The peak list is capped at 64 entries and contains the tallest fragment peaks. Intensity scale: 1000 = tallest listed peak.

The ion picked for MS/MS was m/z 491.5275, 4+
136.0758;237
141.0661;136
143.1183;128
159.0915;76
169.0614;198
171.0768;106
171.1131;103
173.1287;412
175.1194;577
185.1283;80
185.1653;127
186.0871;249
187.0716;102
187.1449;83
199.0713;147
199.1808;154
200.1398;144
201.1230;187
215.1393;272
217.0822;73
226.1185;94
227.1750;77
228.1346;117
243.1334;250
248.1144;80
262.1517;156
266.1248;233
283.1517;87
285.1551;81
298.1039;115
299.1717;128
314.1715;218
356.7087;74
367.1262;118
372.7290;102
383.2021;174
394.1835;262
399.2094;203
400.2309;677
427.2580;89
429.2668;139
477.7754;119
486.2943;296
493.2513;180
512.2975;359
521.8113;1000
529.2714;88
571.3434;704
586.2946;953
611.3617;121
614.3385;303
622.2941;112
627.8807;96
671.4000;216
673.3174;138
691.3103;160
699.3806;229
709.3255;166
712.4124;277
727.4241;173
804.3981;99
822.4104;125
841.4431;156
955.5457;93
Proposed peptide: GAHQVESLVANLISVNRR
Match probability: 99%
Modified residues: none | Share of listed intensity explained: 40% | Backbone bonds with an ion: 11 of 17 | Precursor neutral mass: 1962.081 Da | Residues whose order the peaks leave open: G1-H3, I13-R17
Assigned peaks: 175.1194 = y1, 372.7290 = y6²⁺, 429.2668 = y7²⁺, 486.2943 = y8²⁺, 521.8113 = y9²⁺, 571.3434 = y10²⁺, 627.8807 = y11²⁺, 671.4000 = y12²⁺, 266.1248 = b3, 394.1835 = b4, 493.2513 = b5, 622.2941 = b6, 709.3255 = b7, 822.4104 = b8, 614.3385 = y5-NH3, 727.4241 = y6-NH3, 477.7754 = y8-NH3²⁺, 248.1144 = b3-H2O, 691.3103 = b7-H2O, 804.3981 = b8-H2O, 285.1551 = int. VAN, 299.1717 = int. ANL

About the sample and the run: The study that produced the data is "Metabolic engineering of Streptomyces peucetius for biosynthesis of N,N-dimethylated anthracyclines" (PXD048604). The sample comes from Streptomyces peucetius subsp. caesius. Protease for the digest: trypsin. MS2 spectra: HCD, acquired on Q Exactive HF.